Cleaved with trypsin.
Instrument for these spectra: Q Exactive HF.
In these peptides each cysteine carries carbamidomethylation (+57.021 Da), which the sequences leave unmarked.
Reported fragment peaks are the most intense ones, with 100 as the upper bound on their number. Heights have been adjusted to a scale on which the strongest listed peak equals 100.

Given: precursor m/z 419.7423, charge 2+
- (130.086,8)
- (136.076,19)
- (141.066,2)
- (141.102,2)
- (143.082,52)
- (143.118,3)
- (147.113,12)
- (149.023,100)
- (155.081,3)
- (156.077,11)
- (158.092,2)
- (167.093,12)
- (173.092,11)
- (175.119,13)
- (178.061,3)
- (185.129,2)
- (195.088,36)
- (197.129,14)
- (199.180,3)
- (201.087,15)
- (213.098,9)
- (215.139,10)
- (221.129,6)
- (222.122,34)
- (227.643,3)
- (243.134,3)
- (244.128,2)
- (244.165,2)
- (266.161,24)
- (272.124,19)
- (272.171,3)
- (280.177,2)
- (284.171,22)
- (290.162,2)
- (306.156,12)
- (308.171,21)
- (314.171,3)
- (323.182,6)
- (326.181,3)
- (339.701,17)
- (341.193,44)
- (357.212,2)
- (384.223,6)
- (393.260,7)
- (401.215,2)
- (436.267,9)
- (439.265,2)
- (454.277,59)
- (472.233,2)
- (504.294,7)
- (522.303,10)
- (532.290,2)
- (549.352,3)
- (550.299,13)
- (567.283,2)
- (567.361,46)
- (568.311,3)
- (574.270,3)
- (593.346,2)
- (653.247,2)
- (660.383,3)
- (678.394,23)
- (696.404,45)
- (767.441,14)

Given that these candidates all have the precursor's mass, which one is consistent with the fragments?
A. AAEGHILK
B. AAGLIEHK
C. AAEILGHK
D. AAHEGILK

Option C.

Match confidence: secure, 99%
Peak assignments:
130.09  y1-NH3
143.08  b2
147.11  y1
167.09  GH-CO internal
173.09  AE-CO internal
195.09  GH internal
201.09  AE internal
215.14  EI-CO internal
227.64  y4^2+
243.13  EI internal
244.13  a3
266.16  y2-H2O
272.12  b3
284.17  y2
308.17  LGH internal
314.17  AEI internal
323.18  y3-H2O
339.70  y6-H2O^2+
341.19  y3
384.22  y7^2+
436.27  y4-H2O
454.28  y4
567.36  y5
678.39  y6-H2O
696.40  y6
767.44  y7